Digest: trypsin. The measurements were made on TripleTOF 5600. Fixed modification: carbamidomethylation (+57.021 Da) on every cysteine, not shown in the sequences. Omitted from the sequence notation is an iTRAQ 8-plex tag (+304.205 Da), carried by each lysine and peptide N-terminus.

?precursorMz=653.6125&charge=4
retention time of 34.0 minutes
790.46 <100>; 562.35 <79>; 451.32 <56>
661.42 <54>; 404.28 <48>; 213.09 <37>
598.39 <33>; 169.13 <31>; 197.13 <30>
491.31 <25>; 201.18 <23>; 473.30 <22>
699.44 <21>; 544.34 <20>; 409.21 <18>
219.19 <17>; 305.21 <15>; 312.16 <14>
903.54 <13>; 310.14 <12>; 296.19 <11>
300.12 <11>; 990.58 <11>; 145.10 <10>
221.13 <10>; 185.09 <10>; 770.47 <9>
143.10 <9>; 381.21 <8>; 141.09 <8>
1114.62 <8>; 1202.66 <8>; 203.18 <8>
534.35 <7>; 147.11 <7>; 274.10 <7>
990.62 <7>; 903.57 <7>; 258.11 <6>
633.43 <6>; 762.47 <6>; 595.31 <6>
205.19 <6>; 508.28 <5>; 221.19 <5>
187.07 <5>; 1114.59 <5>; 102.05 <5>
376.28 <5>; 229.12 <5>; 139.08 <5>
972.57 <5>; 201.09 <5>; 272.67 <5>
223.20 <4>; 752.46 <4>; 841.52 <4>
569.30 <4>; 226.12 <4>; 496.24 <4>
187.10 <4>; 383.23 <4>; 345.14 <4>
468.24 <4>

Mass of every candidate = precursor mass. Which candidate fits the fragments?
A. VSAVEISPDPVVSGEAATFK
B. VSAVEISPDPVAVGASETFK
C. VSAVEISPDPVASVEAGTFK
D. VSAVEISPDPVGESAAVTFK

Chosen: A (VSAVEISPDPVVSGEAATFK). Per candidate, the matched b and y ions number 14 for A, 11 for B, 11 for C and 11 for D.

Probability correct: 99%
Assigned peaks: internal EA = 201.09, internal PD = 213.09, internal VE = 229.12, internal GEA = 258.11, internal SGE = 274.10, internal PVV = 296.19, internal SPD = 300.12, whole tag = 305.21, internal PDP = 310.14, internal DPV = 312.16, internal SGEA = 345.14, a1 = 376.28, internal PVVS = 383.23, b1 = 404.28, internal PDPV = 409.21, y1 = 451.32, b2-H2O = 473.30, b2 = 491.31, internal PDPVV = 508.28, a3 = 534.35, b3-H2O = 544.34, b3 = 562.35, internal PVVSGE = 569.30, y2 = 598.39, b4 = 661.42, y3 = 699.44, y4-H2O = 752.46, a5 = 762.47, y4 = 770.47, b5 = 790.46, y5 = 841.52, b6 = 903.54, b7-H2O = 972.57, b7 = 990.58, y8 = 1114.59, b9 = 1202.66